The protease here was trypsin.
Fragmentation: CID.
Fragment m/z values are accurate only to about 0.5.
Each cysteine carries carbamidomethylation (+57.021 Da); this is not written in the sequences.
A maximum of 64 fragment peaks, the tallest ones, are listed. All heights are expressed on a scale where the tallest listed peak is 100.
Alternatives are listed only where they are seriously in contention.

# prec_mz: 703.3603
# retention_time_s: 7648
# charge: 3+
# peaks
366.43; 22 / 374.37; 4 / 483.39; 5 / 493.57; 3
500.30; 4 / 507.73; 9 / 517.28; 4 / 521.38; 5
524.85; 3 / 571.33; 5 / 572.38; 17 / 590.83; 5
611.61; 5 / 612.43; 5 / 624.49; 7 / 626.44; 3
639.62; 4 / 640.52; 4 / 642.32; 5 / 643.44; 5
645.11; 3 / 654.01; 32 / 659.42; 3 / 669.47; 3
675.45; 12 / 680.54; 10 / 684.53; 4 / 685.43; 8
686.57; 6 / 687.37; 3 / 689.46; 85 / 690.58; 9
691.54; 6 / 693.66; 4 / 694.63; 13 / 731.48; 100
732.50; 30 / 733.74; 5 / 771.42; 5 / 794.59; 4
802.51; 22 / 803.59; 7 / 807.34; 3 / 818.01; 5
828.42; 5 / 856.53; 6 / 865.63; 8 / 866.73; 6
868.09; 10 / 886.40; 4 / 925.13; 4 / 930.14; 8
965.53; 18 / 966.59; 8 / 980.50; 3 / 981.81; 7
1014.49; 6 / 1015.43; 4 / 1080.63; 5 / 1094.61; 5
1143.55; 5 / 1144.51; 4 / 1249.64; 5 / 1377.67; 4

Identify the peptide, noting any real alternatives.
{"KIEEAAEGWEYAPLFNLK": "99%"}

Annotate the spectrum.
374.37 y3, 521.38 y4, 731.48 y6, 366.43 y6++, 802.51 y7, 965.53 y8, 1094.61 y9, 669.47 y11++, 500.30 b4, 571.33 b5, 642.32 b6, 771.42 b7, 828.42 b8, 1014.49 b9, 507.73 b9++, 1143.55 b10, 572.38 b10++, 654.01 b11++, 1377.67 b12, 689.46 b12++, 794.59 b14++, 868.09 b15++, 680.54 b12-H2O++, 732.50 y6 isotope, 803.59 y7 isotope, 966.59 y8 isotope, 1015.43 b9 isotope, 1144.51 b10 isotope

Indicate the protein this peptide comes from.
C2 domain-containing protein (A0A8W8J0S9), residues 1111 to 1128 (shared; other genes: 3).